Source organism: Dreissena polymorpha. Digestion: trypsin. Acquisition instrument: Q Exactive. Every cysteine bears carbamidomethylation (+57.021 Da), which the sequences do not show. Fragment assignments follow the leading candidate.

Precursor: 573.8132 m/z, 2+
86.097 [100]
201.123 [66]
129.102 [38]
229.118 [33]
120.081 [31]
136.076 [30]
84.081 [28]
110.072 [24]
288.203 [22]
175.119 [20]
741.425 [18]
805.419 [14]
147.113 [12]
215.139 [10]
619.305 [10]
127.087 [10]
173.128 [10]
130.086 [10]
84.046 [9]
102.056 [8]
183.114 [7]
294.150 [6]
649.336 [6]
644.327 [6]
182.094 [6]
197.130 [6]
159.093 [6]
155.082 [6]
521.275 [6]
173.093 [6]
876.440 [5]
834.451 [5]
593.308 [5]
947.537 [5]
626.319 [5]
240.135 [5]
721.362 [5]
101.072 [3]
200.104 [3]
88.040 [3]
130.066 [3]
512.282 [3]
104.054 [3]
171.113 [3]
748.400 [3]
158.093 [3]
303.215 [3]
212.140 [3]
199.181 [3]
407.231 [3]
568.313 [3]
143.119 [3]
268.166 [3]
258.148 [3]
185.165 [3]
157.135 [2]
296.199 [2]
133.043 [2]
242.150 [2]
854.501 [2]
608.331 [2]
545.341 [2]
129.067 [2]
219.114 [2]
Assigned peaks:
* 147.113 = y1
* 294.150 = y2
* 407.231 = y3
* 521.275 = y4
* 649.336 = y5
* 748.400 = y6
* 805.419 = y7
* 229.118 = b2
* 129.102 = y1-H2O
* 130.086 = y1-NH3
* 741.425 = y7-CH4SO
* 88.040 = a1
* 201.123 = a2
* 84.046 = Imm-Q-NH3
* 84.081 = Imm-K-NH3
* 86.097 = Imm-L/I
* 101.072 = Imm-Q
* 104.054 = Imm-M
Rank 1: DLIGVQNLM[Oxidation]K
Estimated confidence: 99%
Theoretical neutral mass: 1145.6114 Da; Precursor mass error: +0.4 ppm; Explained intensity: 54%; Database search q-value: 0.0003; Neutral mass: 1145.612 Da; Stretches of unproven order: D1-L2